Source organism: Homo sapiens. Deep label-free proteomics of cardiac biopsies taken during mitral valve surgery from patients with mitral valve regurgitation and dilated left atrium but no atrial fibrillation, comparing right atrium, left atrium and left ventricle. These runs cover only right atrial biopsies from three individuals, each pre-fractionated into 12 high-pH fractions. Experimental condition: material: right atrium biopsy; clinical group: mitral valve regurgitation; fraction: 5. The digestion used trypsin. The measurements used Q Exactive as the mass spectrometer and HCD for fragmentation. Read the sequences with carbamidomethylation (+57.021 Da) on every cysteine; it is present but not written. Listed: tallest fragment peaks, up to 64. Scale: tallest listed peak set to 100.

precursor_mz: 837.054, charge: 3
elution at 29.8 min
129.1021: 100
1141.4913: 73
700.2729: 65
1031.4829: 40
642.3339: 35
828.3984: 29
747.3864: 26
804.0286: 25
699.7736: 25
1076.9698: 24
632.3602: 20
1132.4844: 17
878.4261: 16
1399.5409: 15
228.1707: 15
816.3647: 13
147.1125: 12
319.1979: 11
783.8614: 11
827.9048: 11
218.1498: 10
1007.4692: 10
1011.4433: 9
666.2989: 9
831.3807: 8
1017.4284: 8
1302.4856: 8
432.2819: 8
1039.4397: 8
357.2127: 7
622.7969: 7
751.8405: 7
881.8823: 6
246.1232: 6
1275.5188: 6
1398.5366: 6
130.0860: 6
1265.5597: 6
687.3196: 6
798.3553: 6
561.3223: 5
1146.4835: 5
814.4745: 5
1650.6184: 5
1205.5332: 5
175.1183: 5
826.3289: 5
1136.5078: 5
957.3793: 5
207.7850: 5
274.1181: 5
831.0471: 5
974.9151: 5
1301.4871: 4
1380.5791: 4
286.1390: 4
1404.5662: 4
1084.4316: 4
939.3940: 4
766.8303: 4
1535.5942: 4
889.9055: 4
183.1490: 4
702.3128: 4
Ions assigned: y1 +K (147.1125), y2 +A (218.1498), y3 +T (319.1979), y4 +L (432.2819), y5 +E (561.3223), y6 +A (632.3602), y7 +N(+0.98) (747.3864), y8 +M (878.4261), y9 +E (1007.4692), y10 +E (1136.5078), y11 +E (1265.5597), y12 +D (1380.5791), y15^2 +RLE (889.9055), y17^2 +NE (1011.4433), y18^2 +M (1076.9698), y19^2 +E (1141.4913), y20^2 +K (1205.5332), y20^3 (804.0286), b2 +VK (228.1707), b3 +E (357.2127), b10^2 (622.7969), b11^2 +E (687.3196), b12^2 +E (751.8405), b13^2 +E (816.3647), b14^2 +M (881.8823), b15^2 +N(+0.98) (939.3940), b16^2 +A (974.9151), b17^2 +E (1039.4397), y1-H2O (129.1021), y1-NH3 (130.0860), y19-H2O^2 (1132.4844), precursor-H2O^3 (831.0471), precursor-NH3^3 (831.3807)
Peptide: VKEMNERLEDEEEMN(+0.98)AELTAK
Match confidence: 99%
Close rivals: -
Mods: deamidation on N15
Chemical formula: C102H169N27O42S2
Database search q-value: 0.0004
Stretches of unproven order: N5-E6, R7-E9